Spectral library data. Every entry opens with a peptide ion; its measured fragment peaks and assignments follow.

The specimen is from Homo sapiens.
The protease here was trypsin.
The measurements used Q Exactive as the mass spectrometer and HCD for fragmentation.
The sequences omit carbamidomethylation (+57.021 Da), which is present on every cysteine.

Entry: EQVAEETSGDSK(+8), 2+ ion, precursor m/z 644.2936
102.055[21%] <a1>
129.066[50%]
129.102[13%]
137.116[8%] <y1-H2O>
147.077[17%]
155.128[6%] <y1>
171.113[6%] <VA internal>
175.119[6%]
195.077[7%]
201.087[22%] <AE internal>
212.102[15%]
223.072[7%]
226.155[7%]
240.098[100%] <b2-H2O>
241.081[19%] <b2-NH3>
242.159[41%] <y2>
244.166[94%]
258.108[53%] <b2>
284.122[24%]
294.144[4%]
302.135[22%]
311.172[27%]
330.128[5%] <AEE internal>
339.167[48%] <b3-H2O>
357.182[6%] <b3>
383.193[16%]
410.202[7%] <b4-H2O>
414.206[18%] <y4>
465.223[4%]
501.240[23%] <y5>
506.859[4%]
584.277[4%] <y6-H2O>
602.288[37%] <y6>
621.732[4%]
690.262[4%]
713.312[5%] <y7-H2O>
731.332[33%] <y7>
842.362[13%] <y8-H2O>
860.373[29%] <y8>
895.377[5%]
931.408[61%] <b9>
1030.472[21%] <y10>
Est. probability: 0.99

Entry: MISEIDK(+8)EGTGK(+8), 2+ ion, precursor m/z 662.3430
104.053[19%] <imm(M)>
129.102[2%]
136.075[3%]
137.103[2%]
137.116[8%] <y1-H2O>
143.117[2%]
155.127[4%] <y1>
171.076[1%]
172.115[27%]
175.119[1%]
189.086[5%] <SE-CO internal>
199.180[3%]
201.123[3%] <IS internal>
212.148[5%] <y2>
215.139[1%]
217.082[13%] <SE internal>
217.137[100%] <a2>
227.176[1%]
234.133[1%]
245.131[19%] <b2>
246.156[1%]
252.143[3%] <DK(+8) internal>
312.154[2%] <ISE-H2O internal>
313.193[1%] <y3>
314.153[3%] <b3-H2O>
330.167[4%] <ISE internal>
332.164[5%] <b3>
370.216[7%] <y4>
432.244[3%] <y8++>
443.195[3%] <b4-H2O>
445.191[2%] <SEID internal>
461.203[4%] <b4>
481.248[2%] <y5-H2O>
487.763[2%] <y9-H2O++>
496.768[1%] <y9++>
499.260[8%] <y5>
539.778[3%]
540.278[13%] <y10++>
560.276[5%]
596.819[4%] <y11++>
635.367[9%] <y6>
659.347[3%]
692.331[2%]
710.342[4%]
732.381[2%] <y7-H2O>
749.380[2%]
750.394[15%] <y7>
823.409[1%]
850.392[2%]
863.480[12%] <y8>
974.520[1%] <y9-H2O>
992.520[5%] <y9>
1061.539[5%] <y10-H2O>
1078.552[4%]
1079.552[38%] <y10>
1095.483[1%]
1192.626[3%] <y11>
Est. probability: 0.99

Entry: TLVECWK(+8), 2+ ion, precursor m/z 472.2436
100.076[6%]
101.071[17%]
102.055[3%] <imm(E)>
104.053[3%]
110.060[2%]
110.071[9%]
120.081[3%]
127.086[2%]
129.066[2%]
129.102[2%]
133.043[11%] <imm(C(cam))>
136.075[3%]
137.104[3%]
137.116[25%] <y1-H2O>
142.123[5%]
143.118[8%]
145.097[5%]
155.082[3%]
155.116[5%]
155.129[4%] <y1>
158.092[3%]
159.091[8%] <imm(W)>
169.134[4%]
173.092[3%]
173.128[11%]
175.119[10%]
183.113[2%]
185.127[5%]
185.165[5%]
187.144[100%] <a2>
197.128[2%] <b2-H2O>
201.123[8%]
203.121[3%]
215.139[14%] <b2>
219.079[2%]
229.118[6%]
247.075[5%]
267.108[5%]
271.176[2%]
290.080[5%]
296.185[2%]
298.137[3%]
312.155[2%]
319.121[9%]
324.180[2%] <y2-NH3>
341.206[16%] <y2>
346.143[3%]
347.113[4%]
348.190[23%]
352.197[5%]
375.234[7%]
389.148[14%] <VEC internal>
435.197[3%]
481.239[5%]
484.213[3%] <y3-NH3>
501.236[15%] <y3>
504.278[8%]
612.267[5%] <y4-H2O>
615.308[7%]
630.277[10%] <y4>
632.337[5%]
649.329[3%]
659.337[11%]
729.346[22%] <y5>
Est. probability: 0.99

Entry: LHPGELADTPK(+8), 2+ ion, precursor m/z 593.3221
101.071[4%]
102.055[12%] <imm(E)>
110.072[56%] <imm(H)>
112.087[4%]
120.081[9%]
129.065[4%]
129.102[38%]
136.076[15%]
137.116[21%] <y1-H2O>
138.066[7%]
141.066[7%]
143.118[7%]
147.113[9%]
155.082[7%]
155.128[5%] <y1>
159.077[45%]
159.091[6%]
166.061[52%]
171.113[4%]
175.119[20%]
178.134[14%]
185.128[15%]
187.071[6%]
193.098[12%]
199.108[7%]
218.151[3%]
223.155[34%] <a2>
234.124[52%]
234.169[4%] <y2-H2O>
239.094[10%]
251.150[100%] <b2>
251.177[3%]
252.180[18%] <y2>
272.172[66%]
284.125[12%] <PGE internal>
285.010[22%]
299.062[10%]
300.120[7%]
353.226[9%] <y3>
355.070[24%]
397.208[6%] <PGEL internal>
415.704[7%]
461.275[4%]
468.249[15%] <y4>
499.261[6%]
516.799[6%]
520.821[5%]
527.771[8%] <y10-H2O++>
528.789[8%]
536.774[4%] <y10++>
537.272[7%]
560.274[9%]
562.238[4%]
583.268[11%] <PGELAD internal>
597.382[9%]
666.308[6%]
684.314[6%]
799.438[8%]
830.399[8%]
838.443[4%] <y8>
871.392[9%]
886.475[18%]
917.473[7%] <y9-H2O>
935.491[61%] <y9>
Est. probability: 0.99

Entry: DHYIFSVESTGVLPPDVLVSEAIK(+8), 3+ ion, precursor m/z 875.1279
101.071[10%]
102.055[18%] <imm(E)>
120.081[100%] <imm(F)>
129.102[14%]
136.076[24%] <imm(Y)>
137.116[40%] <y1-H2O>
155.127[19%] <y1>
173.128[10%]
175.118[11%]
185.092[14%] <PD-CO internal>
185.127[17%] <AI internal>
213.085[12%] <PD internal>
217.132[19%]
233.164[15%] <IF-CO internal>
245.127[15%]
253.092[21%] <b2>
261.158[11%] <IF internal>
262.117[10%]
288.227[18%]
343.142[13%]
374.169[21%]
390.206[13%]
393.158[10%]
409.204[13%] <PPDV internal>
416.153[32%] <b3>
464.194[15%]
522.289[13%] <PPDVL internal>
529.237[23%] <b4>
555.320[13%] <y5>
570.323[14%]
587.358[12%]
588.340[65%] <y11++>
609.772[13%] <b11-H2O++>
616.373[13%]
621.356[15%] <PPDVLV internal>
641.360[24%]
645.435[13%]
676.306[15%] <b5>
731.390[11%]
745.326[11%] <b6-H2O>
752.364[10%]
758.512[11%]
763.332[12%] <b6>
788.425[49%]
844.399[21%] <b7-H2O>
846.426[16%]
862.402[12%] <b7>
901.504[19%]
908.472[17%]
909.462[10%]
991.451[20%] <b8>
1021.539[10%]
1032.506[50%]
1064.584[20%]
1078.606[16%] <y10>
1102.620[20%]
1145.577[12%]
1175.673[90%] <y11>
1193.632[13%]
1218.530[19%] <b11-H2O>
1219.549[13%]
1236.542[13%] <b11>
1259.620[10%]
1437.746[18%]
Est. probability: 0.99